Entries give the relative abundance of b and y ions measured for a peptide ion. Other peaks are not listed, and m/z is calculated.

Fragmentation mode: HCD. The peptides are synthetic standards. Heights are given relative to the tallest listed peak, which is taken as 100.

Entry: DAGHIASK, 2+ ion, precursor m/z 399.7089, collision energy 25
[612.346]=100 = y6
[342.195]=90 = y7(2+)
[306.677]=82 = y6(2+)
[381.152]=41 = b4
[418.266]=40 = y4
[187.071]=38 = b2
[305.182]=35 = y3
[147.113]=30 = y1
[278.166]=29 = y5(2+)
[234.145]=28 = y2
[565.273]=27 = b6
[494.236]=25 = b5
[555.325]=23 = y5
[652.305]=16 = b7
[244.093]=7 = b3
[683.383]=5 = y7

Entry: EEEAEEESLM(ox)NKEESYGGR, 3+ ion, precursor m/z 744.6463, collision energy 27
[822.862]=100 = y14(2+)
[887.383]=79 = y15(2+)
[922.902]=63 = y16(2+)
[693.820]=58 = y12(2+)
[987.423]=51 = y17(2+)
[758.341]=50 = y13(2+)
[259.092]=36 = b2
[797.342]=22 = y7
[539.257]=20 = y5
[593.761]=19 = y10(2+)
[650.304]=18 = y11(2+)
[668.300]=17 = y6
[388.135]=13 = b3
[289.162]=11 = y3
[1039.480]=11 = y9
[520.244]=10 = y9(2+)
[925.437]=8 = y8
[452.225]=7 = y4
[459.172]=6 = b4
[463.222]=4 = y8(2+)
[1051.945]=4 = y18(2+)
[175.119]=3 = y1
[588.215]=3 = b5
[1186.516]=3 = y10
[232.140]=2 = y2

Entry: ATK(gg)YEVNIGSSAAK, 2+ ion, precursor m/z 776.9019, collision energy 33
[1138.574]=100 = y11
[975.511]=73 = y10
[520.273]=55 = y6
[747.400]=51 = y8
[846.468]=46 = y9
[415.230]=27 = b3
[633.357]=21 = y7
[690.859]=17 = y12(2+)
[376.219]=12 = y4
[463.251]=12 = y5
[218.150]=11 = y2
[147.113]=8 = y1
[578.293]=8 = b4
[741.383]=8 = y13(2+)
[289.187]=7 = y3
[707.336]=5 = b5
[1380.712]=5 = y12
[173.092]=4 = b2
[806.404]=4 = b6
[1033.531]=3 = b8
[920.447]=2 = b7
[1335.654]=2 = b12

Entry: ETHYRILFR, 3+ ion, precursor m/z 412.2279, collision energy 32
[434.264]=100 = y6(2+)
[502.793]=48 = y7(2+)
[175.119]=30 = y1
[435.271]=25 = y3
[553.317]=18 = y8(2+)
[352.732]=17 = y5(2+)
[548.355]=17 = y4
[322.187]=15 = y2

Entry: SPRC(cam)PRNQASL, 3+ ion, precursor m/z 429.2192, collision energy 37
[498.743]=100 = b8(2+)
[434.714]=66 = b7(2+)
[132.102]=50 = y1
[219.134]=27 = y2
[534.262]=19 = b9(2+)
[377.693]=18 = b6(2+)
[577.778]=16 = b10(2+)
[501.224]=9 = b4
[341.193]=5 = b3
[185.092]=3 = b2
[251.116]=2 = b4(2+)

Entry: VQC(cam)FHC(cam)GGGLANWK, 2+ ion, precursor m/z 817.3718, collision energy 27
[703.808]=100 = y12(2+)
[962.451]=59 = y9
[1301.551]=50 = b12
[1099.510]=46 = y10
[1406.609]=41 = y12
[1187.508]=40 = b11
[228.134]=38 = b2
[333.192]=37 = y2
[802.421]=32 = y8
[1116.471]=32 = b10
[672.292]=30 = b5
[447.235]=29 = y3
[518.272]=16 = y4
[767.838]=16 = y13(2+)
[1246.579]=16 = y11
[1487.631]=16 = b13
[147.113]=14 = y1
[388.165]=14 = b3
[1003.387]=14 = b9
[744.319]=11 = b13(2+)
[832.323]=11 = b6

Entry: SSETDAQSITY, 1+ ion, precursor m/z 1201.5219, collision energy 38
[304.114]=100 = b3
[520.189]=95 = b5
[405.162]=89 = b4
[175.071]=86 = b2
[283.129]=62 = y2
[591.226]=59 = b6
[182.081]=24 = y1
[719.284]=8 = b7
[806.316]=5 = b8

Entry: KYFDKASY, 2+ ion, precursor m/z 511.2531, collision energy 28
[730.341]=100 = y6
[893.404]=95 = y7
[269.113]=47 = y2
[182.081]=32 = y1
[554.261]=29 = b4
[583.272]=25 = y5
[420.716]=22 = b7(2+)
[753.393]=22 = b6
[468.245]=20 = y4
[292.166]=19 = b2
[682.356]=15 = b5
[840.425]=12 = b7
[439.234]=7 = b3
[340.150]=3 = y3
[447.206]=3 = y7(2+)
[377.200]=2 = b6(2+)

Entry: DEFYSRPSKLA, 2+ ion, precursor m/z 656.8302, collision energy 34
[245.077]=100 = b2
[921.515]=58 = y8
[758.452]=46 = y7
[1068.584]=35 = y9
[1110.521]=32 = b9
[612.306]=31 = b10(2+)
[392.145]=23 = b3
[203.139]=21 = y2
[534.795]=13 = y9(2+)
[798.342]=11 = b6
[515.319]=8 = y5
[671.420]=7 = y6
[982.427]=5 = b8
[461.261]=4 = y8(2+)
[331.234]=3 = y3
[599.317]=3 = y10(2+)
[418.266]=1 = y4

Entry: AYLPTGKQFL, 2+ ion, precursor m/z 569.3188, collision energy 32
[235.108]=100 = b2
[790.446]=90 = y7
[395.727]=58 = y7(2+)
[693.393]=19 = y6
[592.345]=14 = y5
[348.192]=8 = b3
[903.530]=8 = y8
[132.102]=6 = y1
[279.170]=6 = y2
[452.269]=6 = y8(2+)
[859.467]=5 = b8
[535.324]=4 = y4
[407.229]=3 = y3
[366.208]=2 = b7(2+)
[1006.536]=1 = b9

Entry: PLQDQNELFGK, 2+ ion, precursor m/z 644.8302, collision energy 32
[1078.516]=100 = y9
[204.134]=95 = y2
[211.144]=91 = b2
[950.458]=90 = y8
[351.203]=88 = y3
[1191.600]=48 = y10
[339.203]=40 = b3
[464.287]=37 = y4
[835.431]=33 = y7
[454.230]=29 = b4
[825.374]=29 = b7
[147.113]=28 = y1
[707.372]=23 = y6
[593.329]=18 = y5
[938.458]=13 = b8
[696.331]=12 = b6
[539.762]=10 = y9(2+)
[582.288]=10 = b5
[596.304]=9 = y10(2+)
[418.219]=6 = y7(2+)
[1085.526]=6 = b9

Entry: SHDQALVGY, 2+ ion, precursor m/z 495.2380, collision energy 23
[239.103]=100 = y2
[751.373]=89 = b7
[652.305]=61 = b6
[182.081]=43 = y1
[808.395]=30 = b8
[338.171]=18 = y3
[539.221]=16 = b5
[326.656]=7 = b6(2+)
[376.190]=6 = b7(2+)
[404.701]=5 = b8(2+)
[451.255]=2 = y4
[468.184]=2 = b4